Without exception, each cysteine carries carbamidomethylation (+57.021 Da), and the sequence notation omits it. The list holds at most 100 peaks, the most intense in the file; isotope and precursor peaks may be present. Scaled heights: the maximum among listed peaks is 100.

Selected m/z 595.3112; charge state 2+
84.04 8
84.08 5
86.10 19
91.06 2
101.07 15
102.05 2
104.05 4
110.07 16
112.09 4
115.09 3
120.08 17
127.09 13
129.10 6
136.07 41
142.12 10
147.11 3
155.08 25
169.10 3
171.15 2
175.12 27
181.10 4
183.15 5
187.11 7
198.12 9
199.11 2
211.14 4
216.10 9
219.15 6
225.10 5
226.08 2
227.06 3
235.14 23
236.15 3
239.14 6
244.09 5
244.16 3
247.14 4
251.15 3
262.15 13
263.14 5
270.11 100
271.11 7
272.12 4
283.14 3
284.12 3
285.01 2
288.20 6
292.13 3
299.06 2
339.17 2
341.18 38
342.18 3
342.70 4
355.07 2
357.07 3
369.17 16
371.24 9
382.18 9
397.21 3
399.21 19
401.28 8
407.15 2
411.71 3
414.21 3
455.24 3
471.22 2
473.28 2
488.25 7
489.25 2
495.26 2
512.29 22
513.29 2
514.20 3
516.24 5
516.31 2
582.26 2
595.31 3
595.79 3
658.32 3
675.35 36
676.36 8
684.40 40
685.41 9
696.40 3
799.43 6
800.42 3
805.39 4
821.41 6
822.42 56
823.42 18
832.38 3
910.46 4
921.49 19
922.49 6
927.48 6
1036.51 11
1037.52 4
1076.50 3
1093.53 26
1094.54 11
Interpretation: VYQDPADLLR
Reliability: 99%
Mods: none
Theoretical neutral mass: 1188.6139 Da
Error: -5.1 ppm
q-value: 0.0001
Protein's organism: Nitrospira moscoviensis
Order not shown by the fragments: V1-Y2, P5-A6
Peak assignments: 84.04 -> imm. Q-NH3; 86.10 -> imm. L/I; 101.07 -> imm. Q; 112.09 -> imm. R-NH3; 136.07 -> imm. Y; 175.12 -> y1; 235.14 -> a2; 236.15 -> a2 iso1; 263.14 -> b2; 284.12 -> int DPA; 288.20 -> y2; 342.70 -> y6²⁺; 397.21 -> int PADL; 401.28 -> y3; 407.15 -> int YQD; 455.24 -> y8-H2O²⁺; 516.31 -> y4; 595.31 -> precursor²⁺; 684.40 -> y6; 685.41 -> y6 iso1; 799.43 -> y7; 910.46 -> y8-NH3; 927.48 -> y8

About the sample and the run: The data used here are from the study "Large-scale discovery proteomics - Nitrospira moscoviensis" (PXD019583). The sample comes from Nitrospira moscoviensis. Recorded for this sample: run type: fraction series; strain: M-1; genome: NZ_CP011801.1; material: cells; medium: NOB mineral salts medium with nitrite; setting: membrane bioreactor, steady state; extract: soluble protein fraction, high pH reversed-phase fractionated; fraction: high pH fraction 4. Protein digestion was performed with trypsin. Acquired on Q Exactive.